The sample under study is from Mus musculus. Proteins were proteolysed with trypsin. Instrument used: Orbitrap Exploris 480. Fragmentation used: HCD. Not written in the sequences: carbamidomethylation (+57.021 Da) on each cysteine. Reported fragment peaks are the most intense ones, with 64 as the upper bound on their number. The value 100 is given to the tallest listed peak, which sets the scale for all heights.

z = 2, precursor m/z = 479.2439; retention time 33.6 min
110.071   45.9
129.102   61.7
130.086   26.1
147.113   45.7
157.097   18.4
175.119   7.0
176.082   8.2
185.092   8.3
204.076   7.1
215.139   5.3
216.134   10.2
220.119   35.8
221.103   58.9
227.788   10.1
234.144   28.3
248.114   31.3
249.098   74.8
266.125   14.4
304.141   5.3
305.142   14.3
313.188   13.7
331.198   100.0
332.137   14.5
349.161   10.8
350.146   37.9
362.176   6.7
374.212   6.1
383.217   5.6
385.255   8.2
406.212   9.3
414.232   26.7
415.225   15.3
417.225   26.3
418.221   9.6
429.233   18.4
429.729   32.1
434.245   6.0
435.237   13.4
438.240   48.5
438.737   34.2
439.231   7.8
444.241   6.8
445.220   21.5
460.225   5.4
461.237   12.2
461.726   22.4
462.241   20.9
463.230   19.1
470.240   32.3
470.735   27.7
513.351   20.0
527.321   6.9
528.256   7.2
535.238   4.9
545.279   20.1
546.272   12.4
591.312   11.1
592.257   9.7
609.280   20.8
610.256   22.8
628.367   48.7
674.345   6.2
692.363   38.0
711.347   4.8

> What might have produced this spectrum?
QHTIM[+15.9949]PSK
Probability correct: 99%

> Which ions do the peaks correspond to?
110.071	H immonium
129.102	y1-H2O
130.086	y1-NH3
147.113	y1
157.097	int. PS-CO
185.092	int. PS
215.139	int. TI
216.134	y2-H2O
234.144	y2
248.114	b2-H2O
249.098	b2-NH3
266.125	b2
305.142	b5-H2O++
313.188	y3-H2O
331.198	y3
349.161	b3-H2O
350.146	b3-NH3
362.176	int. TIM[+15.9949]
406.212	y7-H2O++
414.232	y4-CH4SO
460.225	y4-H2O
462.241	b4-H2O
463.230	b4-NH3
470.240	precursor-H2O++
470.735	precursor-NH3++
527.321	y5-CH4SO
591.312	y5
609.280	b5-H2O
628.367	y6-CH4SO
692.363	y6

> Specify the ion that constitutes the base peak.
m/z 331.198 represents y3, namely the last 3 residues (PSK), charge 1+.

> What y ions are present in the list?
y1, y2, y3, y5 and y6.

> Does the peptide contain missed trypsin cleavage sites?
Missed cleavages: none.

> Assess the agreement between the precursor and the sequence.
Error -1.8 ppm vs. calculated m/z 479.2448.